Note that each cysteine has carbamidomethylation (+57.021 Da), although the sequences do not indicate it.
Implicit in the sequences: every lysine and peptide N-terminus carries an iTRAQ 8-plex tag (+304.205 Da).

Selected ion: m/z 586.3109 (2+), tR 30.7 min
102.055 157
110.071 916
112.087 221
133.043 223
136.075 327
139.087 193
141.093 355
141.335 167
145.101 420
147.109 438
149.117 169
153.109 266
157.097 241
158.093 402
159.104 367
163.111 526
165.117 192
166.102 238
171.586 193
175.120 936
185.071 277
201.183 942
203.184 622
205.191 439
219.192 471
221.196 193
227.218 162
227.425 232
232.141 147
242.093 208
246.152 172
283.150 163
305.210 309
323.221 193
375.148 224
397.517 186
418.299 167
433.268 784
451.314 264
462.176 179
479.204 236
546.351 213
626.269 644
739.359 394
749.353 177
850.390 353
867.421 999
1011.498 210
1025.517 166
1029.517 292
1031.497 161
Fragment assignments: 175.120: y1 +R; 232.141: y2 +G; 479.204: y4 +SC; 626.269: y5 +F; 739.359: y6 +I; 433.268: b1 +Q; 546.351: b2 +I; 158.093: y1-NH3; 375.148: y3-NH3; 462.176: y4-NH3; 112.087: R-NH3 immonium; 133.043: C(cam) immonium
First choice: QIFSCGR
Probability correct: 95%
Modifications: only the fixed ones
Molecular formula: C43[13C]7H82N15[15N]O14S
Explained intensity: 27%
Bonds covered: 5 of 6
From protein: SWI/SNF related BAF chromatin remodeling complex subunit D2 (SMARCD2, A0A8C2RWL9)
Residues: 361-367

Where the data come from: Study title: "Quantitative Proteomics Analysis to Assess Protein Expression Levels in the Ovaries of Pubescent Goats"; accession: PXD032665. Material from Capra hircus was analysed. Experimental condition: strain: Anhui white goat; material: ovary; itraq mix: prepubertal and pubertal ovaries. The digesting enzyme was trypsin. The experiment used Q Exactive HF as its mass spectrometer.